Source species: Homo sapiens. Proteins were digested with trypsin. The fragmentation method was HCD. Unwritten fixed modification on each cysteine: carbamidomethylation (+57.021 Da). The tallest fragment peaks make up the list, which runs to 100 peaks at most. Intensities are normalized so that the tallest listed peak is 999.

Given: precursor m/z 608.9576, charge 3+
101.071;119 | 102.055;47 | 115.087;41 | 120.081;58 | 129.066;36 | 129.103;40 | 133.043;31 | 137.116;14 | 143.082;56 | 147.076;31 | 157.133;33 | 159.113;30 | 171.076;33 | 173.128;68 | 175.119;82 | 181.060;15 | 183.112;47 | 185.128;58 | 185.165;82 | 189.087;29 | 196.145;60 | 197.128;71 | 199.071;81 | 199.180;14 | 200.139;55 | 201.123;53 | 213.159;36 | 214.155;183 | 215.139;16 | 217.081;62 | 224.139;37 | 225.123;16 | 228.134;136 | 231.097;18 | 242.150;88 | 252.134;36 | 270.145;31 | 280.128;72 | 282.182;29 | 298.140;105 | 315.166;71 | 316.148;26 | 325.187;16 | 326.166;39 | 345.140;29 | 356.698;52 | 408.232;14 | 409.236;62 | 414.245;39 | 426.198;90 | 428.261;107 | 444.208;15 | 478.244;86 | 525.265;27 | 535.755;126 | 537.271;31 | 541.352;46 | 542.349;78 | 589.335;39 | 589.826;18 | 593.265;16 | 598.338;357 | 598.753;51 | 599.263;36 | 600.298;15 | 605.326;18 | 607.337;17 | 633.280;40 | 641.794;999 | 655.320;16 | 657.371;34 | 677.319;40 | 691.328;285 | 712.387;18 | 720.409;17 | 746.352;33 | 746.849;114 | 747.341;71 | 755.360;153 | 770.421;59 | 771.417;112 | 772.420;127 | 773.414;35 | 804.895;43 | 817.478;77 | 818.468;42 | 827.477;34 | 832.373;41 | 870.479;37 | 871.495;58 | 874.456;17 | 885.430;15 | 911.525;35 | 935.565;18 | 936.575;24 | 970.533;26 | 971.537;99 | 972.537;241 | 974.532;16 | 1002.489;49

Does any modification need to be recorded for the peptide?
No.

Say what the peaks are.
y1 +R 175.119
y5 712.387
y5 2+ 356.698
y7 2+ +QD 478.244
y8 2+ +D 535.755
y9 2+ +D 593.265
y10 2+ +P 641.794
y11 2+ +V 691.328
y13 2+ +VQ 804.895
b2 +ES 217.081
b3 +V 316.148
b4 +Q 444.208
b7 +VPD 755.360
y10-NH3 2+ 633.280
y12-H2O 2+ 746.352
y12-NH3 2+ 746.849
b2-H2O 199.071
b3-H2O 298.140
b4-H2O 426.198
b5-H2O 525.265
a1 102.055
a2 189.087
internal SVQ 315.166
internal QVP 325.187
immonium Q 101.071
immonium F 120.081

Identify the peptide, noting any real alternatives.
ESVQVPDDQDFRSFR (confident, 99%)

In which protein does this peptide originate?
START domain-containing protein 10 (STARD10, Q9Y365), residues 20 to 34.

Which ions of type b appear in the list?
b2, b3, b4 and b7.

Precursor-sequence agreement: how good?
The theoretical m/z is 608.9552, which gives an error of +3.9 ppm.